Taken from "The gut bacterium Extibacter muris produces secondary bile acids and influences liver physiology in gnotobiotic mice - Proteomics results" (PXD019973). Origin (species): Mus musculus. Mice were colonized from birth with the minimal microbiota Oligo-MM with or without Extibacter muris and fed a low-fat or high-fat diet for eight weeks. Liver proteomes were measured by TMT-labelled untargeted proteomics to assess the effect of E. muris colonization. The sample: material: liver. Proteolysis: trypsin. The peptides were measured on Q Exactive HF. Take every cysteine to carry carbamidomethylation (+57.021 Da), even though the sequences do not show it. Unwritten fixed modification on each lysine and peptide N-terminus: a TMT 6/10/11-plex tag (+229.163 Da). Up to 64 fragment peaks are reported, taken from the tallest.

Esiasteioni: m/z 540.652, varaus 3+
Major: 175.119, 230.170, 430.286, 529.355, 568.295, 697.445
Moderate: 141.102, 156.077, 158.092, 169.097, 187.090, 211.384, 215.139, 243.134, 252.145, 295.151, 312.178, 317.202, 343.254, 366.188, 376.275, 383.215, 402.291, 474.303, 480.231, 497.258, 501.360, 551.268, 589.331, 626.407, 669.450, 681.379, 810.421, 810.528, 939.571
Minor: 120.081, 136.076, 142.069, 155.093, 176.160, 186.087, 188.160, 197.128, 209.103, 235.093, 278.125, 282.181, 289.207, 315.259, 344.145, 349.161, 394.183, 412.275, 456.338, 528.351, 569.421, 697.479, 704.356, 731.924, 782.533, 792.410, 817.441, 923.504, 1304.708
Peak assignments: 175.119 y1 +R, 312.178 y2 +H, 383.215 y3 +A, 497.258 y4 +N, 568.295 y5 +A, 681.379 y6 +I, 810.421 y7 +E, 923.504 y8 +L, 317.202 b1 +S, 430.286 b2 +I, 529.355 b3 +V, 626.407 b4 +P, 697.445 b5 +A, 810.528 b6 +L, 939.571 b7 +E, 158.092 y1-NH3, 295.151 y2-NH3, 366.188 y3-NH3, 480.231 y4-NH3, 551.268 y5-NH3, 792.410 y7-H2O, 412.275 b2-H2O, 289.207 a1, 402.291 a2, 501.360 a3, 669.450 a5, 782.533 a6, 141.102 internal-PA-CO, 169.097 internal-PA, 186.087 internal-AN, 197.128 internal-VP, 209.103 internal-AH, 215.139 internal-LE-CO, 243.134 internal-LE, 282.181 internal-PAL, 394.183 internal-ANAH, 230.170 intact tag
What it could be:
1) SIVPALEIANAHR: confident, 99%
Modifications: only the fixed ones
Formula: C69[13C]4H123N20[15N]O20
Explained intensity: 81%
Bond coverage: 12 of 12
Protein: 60 kDa heat shock protein, mitochondrial (Hspd1, P63038)
Location: 256-268
Taxon: Mus musculus
Observed mass: 1618.934 Da
Order taken from the database: none